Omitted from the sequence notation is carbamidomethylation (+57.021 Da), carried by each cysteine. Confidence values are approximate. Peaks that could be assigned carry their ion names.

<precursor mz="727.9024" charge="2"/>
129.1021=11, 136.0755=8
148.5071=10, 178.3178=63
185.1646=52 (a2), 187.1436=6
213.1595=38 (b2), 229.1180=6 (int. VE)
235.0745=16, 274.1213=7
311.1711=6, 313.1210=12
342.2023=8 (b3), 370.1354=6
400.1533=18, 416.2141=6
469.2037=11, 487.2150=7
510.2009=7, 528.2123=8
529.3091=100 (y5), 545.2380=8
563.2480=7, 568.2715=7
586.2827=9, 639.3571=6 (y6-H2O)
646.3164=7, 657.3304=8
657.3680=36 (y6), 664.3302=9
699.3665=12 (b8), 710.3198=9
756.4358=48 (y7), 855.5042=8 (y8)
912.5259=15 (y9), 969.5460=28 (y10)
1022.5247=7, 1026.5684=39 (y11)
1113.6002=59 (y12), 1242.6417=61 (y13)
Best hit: LVESGGGVVQPGRSL
Confidence in the match: firm
Modified residues: none
Elemental formula: C62H107N19O21
Calculated mass: 1453.7889 Da
Precursor mass error: +0.9 ppm
Backbone bonds with an ion: 9 of 14
Observed mass: 1453.790 Da
Cleavage: one end was not made by the enzyme

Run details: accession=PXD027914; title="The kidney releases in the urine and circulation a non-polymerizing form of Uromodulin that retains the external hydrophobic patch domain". Origin (species): Homo sapiens. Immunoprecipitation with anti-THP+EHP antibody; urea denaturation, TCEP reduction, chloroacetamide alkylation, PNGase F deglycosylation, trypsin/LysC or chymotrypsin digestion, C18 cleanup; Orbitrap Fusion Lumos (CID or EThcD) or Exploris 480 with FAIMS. Sample conditions: method: Orbitrap Fusion Lumos, chymotrypsin digest, EThcD. The proteins were cleaved with chymotrypsin. Fragmentation: HCD.